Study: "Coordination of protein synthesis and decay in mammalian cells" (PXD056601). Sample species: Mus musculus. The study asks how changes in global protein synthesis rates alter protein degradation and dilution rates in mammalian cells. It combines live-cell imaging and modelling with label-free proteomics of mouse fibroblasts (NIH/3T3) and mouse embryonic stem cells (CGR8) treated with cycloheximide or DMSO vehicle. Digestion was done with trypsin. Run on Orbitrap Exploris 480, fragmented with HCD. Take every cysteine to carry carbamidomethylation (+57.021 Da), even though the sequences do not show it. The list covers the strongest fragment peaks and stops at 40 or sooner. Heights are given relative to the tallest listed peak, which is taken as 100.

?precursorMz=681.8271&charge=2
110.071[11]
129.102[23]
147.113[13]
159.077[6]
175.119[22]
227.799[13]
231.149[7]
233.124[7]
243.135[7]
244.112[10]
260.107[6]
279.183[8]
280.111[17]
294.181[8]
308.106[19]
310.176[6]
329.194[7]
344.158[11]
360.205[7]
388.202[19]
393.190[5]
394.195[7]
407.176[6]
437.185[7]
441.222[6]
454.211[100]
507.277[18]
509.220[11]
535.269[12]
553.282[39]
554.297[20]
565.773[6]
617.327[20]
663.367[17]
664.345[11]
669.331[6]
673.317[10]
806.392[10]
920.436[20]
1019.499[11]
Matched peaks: 175.119 (y(1)) | 920.436 (y(7)) | 344.158 (b(4)) | 1019.499 (y(8)) | 110.071 (immonium H) | 806.392 (y(6)) | 673.317 (prec-NH3(2+)) | 441.222 (y(3)) | 565.773 (y(9)-NH3(2+)) | 159.077 (b(2)) | 669.331 (y(5))
Ranked matches:
* TGGQVNHDLHER	secure
Chemical formula: C55H87N21O20
Theoretical neutral mass: 1361.6436 Da
Taxon: Mus musculus
Order taken from the database: T1-G2, G3-Q4, D8-L9, H10-E11